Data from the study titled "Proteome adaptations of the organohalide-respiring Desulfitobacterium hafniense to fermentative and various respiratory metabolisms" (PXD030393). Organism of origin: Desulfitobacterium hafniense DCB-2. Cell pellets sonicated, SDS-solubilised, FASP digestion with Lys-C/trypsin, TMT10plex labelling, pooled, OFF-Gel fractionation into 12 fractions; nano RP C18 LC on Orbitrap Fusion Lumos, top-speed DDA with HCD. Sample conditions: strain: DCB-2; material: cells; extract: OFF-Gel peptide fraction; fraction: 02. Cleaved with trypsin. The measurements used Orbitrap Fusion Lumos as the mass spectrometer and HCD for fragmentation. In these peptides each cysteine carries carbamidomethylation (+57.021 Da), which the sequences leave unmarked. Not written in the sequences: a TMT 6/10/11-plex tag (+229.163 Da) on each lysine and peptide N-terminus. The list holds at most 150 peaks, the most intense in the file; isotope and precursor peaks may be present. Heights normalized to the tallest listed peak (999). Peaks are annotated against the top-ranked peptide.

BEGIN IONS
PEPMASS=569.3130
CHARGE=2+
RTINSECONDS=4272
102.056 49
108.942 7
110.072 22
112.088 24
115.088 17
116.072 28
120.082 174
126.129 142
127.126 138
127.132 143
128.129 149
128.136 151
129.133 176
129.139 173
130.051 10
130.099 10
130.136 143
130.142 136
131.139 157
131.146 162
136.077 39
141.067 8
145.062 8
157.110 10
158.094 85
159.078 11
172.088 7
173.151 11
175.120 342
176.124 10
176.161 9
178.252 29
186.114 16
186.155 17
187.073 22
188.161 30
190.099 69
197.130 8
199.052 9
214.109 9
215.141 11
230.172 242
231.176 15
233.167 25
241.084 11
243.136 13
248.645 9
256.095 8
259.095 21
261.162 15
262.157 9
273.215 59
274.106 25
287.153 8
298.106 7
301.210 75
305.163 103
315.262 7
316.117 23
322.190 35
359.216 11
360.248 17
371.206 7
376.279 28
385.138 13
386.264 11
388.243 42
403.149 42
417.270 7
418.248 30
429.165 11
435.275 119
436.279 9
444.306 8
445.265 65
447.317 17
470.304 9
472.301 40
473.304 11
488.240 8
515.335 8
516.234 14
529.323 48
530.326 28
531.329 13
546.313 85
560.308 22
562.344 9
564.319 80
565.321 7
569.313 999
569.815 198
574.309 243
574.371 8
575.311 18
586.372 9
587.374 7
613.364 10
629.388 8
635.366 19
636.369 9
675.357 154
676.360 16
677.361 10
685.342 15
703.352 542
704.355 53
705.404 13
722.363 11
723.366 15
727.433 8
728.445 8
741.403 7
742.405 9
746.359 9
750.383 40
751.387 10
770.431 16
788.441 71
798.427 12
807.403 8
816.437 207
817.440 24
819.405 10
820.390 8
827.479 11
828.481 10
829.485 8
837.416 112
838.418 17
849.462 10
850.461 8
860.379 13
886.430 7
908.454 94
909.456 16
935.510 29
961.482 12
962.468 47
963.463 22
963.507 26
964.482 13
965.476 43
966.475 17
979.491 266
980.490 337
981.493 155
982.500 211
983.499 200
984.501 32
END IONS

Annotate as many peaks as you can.
y1 at 175.12 | y2 at 322.19 | y3 at 435.28 | y4 at 564.32 | y6 at 750.38 | y7 at 837.42 | b1 at 301.21 | b2 at 388.24 | b3 at 445.27 | b4 at 574.31 | b5 at 703.35 | b6 at 816.44 | b7 at 963.51 | y1-H2O at 157.11 | y1-NH3 at 158.09 | y2-NH3 at 305.16 | y3-NH3 at 418.25 | y4-H2O at 546.31 | y5-H2O at 675.36 | y7-H2O at 819.41 | y7-NH3 at 820.39 | b5-H2O at 685.34 | b6-H2O at 798.43 | a1 at 273.22 | a2 at 360.25 | a3 at 417.27 | a6 at 788.44 | a7 at 935.51 | precursor-H2O++ at 560.31 | precursor++ at 569.31 | int SG at 145.06 | int GE-CO at 159.08 | int GE at 187.07 | int EL-CO at 215.14 | int LF-CO at 233.17 | int EE-H2O at 241.08 | int EL at 243.14 | int SGE-H2O at 256.10 | int EE at 259.10 | int LF at 261.16 | int SGE at 274.11 | int GEE-H2O at 298.11 | int GEE at 316.12 | int SGEE at 403.15 | imm. E at 102.06 | imm. R-NH3 at 112.09 | imm. F at 120.08 | cleaved tag at 230.17 | tag reporter at 126.13 | tag reporter at 127.13 | tag reporter at 127.13 | tag reporter at 128.13 | tag reporter at 128.14 | tag reporter at 129.13 | tag reporter at 129.14 | tag reporter at 130.14 | tag reporter at 130.14 | tag reporter at 131.14 | tag reporter at 131.15 | y1 iso1 at 176.12 | cleaved tag iso1 at 231.18 | y3 iso1 at 436.28 | y4 iso1 at 565.32 | precursor++ iso1 at 569.82 | b4 iso1 at 575.31 | y5-H2O iso1 at 676.36 | y5-H2O iso2 at 677.36 | b5 iso1 at 704.36 | y6 iso1 at 751.39 | b6 iso1 at 817.44 | y7 iso1 at 838.42

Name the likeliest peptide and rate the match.
ASGEELFR
How sure: 99%

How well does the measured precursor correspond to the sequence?
The theoretical m/z is 569.3087, which gives an error of +7.5 ppm.